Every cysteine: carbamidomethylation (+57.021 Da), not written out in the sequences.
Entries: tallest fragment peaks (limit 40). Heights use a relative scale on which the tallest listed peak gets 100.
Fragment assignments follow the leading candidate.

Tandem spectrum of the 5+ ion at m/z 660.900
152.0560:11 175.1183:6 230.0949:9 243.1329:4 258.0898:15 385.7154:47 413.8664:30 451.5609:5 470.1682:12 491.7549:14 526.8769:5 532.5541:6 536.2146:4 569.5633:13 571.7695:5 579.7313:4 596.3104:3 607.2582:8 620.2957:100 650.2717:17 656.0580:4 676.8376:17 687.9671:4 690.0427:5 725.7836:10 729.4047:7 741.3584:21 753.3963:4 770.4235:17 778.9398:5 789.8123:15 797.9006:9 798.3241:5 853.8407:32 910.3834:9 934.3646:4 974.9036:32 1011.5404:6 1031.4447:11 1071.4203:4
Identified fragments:
| m/z | ion |
|---|---|
| 175.12 | y1+ +R |
| 770.42 | y7+ |
| 385.72 | y7++ |
| 491.75 | y9++ +PD |
| 571.77 | y10++ +C |
| 620.30 | y11++ +P |
| 413.87 | y11+++ |
| 676.84 | y12++ +L |
| 451.56 | y12+++ |
| 741.36 | y13++ +E |
| 797.90 | y14++ +L |
| 934.36 | b7+ |
| 1071.42 | b8+ +H |
| 536.21 | b8++ |
| 579.73 | b9++ +S |
| 725.78 | b11++ +YE |
| 789.81 | b12++ +Q |
| 526.88 | b12+++ |
| 853.84 | b13++ +Q |
| 569.56 | b13+++ |
| 910.38 | b14++ +L |
| 607.26 | b14+++ |
| 974.90 | b15++ +E |
| 650.27 | b15+++ |
| 1031.44 | b16++ +L |
| 687.97 | b16+++ |
| 753.40 | y7-NH3+ |
| 230.09 | internal PC-CO |
| 243.13 | internal LE |
| 258.09 | internal PC |
| 470.17 | internal PCPD |
| 596.31 | internal PSTPGR |
Likeliest peptide: CSCCRPLHSYEQQLELPCPDPSTPGRR
Reliability: 0.99
Monoisotopic mass: 3299.4693 Da; Explained intensity: 91%; Measured neutral mass: 3299.464 Da; Order not shown by the fragments: C1-L7, Y10-E11, P19-D20, P21-R26

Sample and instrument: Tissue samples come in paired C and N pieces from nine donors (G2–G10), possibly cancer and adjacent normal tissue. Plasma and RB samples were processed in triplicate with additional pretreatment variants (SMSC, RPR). Digestion was done with trypsin. The technique used to fragment the peptides was HCD.